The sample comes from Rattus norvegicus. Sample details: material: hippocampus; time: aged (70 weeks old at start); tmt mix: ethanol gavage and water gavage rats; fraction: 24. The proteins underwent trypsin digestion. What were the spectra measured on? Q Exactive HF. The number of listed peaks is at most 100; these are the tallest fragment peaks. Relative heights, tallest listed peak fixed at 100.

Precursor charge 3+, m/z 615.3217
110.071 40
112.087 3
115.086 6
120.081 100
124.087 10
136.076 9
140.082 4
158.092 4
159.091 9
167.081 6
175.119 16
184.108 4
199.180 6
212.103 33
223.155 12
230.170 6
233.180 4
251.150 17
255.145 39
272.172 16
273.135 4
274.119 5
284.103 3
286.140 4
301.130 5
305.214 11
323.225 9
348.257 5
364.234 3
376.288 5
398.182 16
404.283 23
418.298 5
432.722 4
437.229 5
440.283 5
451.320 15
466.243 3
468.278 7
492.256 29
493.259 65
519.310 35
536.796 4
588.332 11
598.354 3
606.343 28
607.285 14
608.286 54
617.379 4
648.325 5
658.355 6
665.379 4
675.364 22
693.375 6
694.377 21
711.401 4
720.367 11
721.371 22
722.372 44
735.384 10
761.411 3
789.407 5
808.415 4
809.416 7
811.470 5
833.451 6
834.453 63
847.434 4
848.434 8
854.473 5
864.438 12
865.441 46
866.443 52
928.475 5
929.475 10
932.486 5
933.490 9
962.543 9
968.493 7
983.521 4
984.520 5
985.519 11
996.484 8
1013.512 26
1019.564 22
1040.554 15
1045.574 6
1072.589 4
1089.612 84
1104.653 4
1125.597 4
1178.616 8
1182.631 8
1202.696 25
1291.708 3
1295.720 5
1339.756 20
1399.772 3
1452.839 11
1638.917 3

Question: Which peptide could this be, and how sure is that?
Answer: {"(+304.21)-VDSSNGFLIDGYPR": "very strong, 99%"}

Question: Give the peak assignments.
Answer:
112.087 → R-NH3 immonium
120.081 → F immonium
136.076 → Y immonium
158.092 → y1-NH3
175.119 → y1
255.145 → y2-NH3
272.172 → y2
286.140 → int. IDG
305.214 → cleaved tag
376.288 → a1
404.283 → b1
492.256 → y4
519.310 → b2
588.332 → b3-H2O
606.343 → b3
607.285 → y5
665.379 → a4
675.364 → b4-H2O
693.375 → b4
720.367 → y6
789.407 → b5-H2O
833.451 → y7
864.438 → b6

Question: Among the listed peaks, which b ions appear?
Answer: b1, b2, b3, b4 and b6.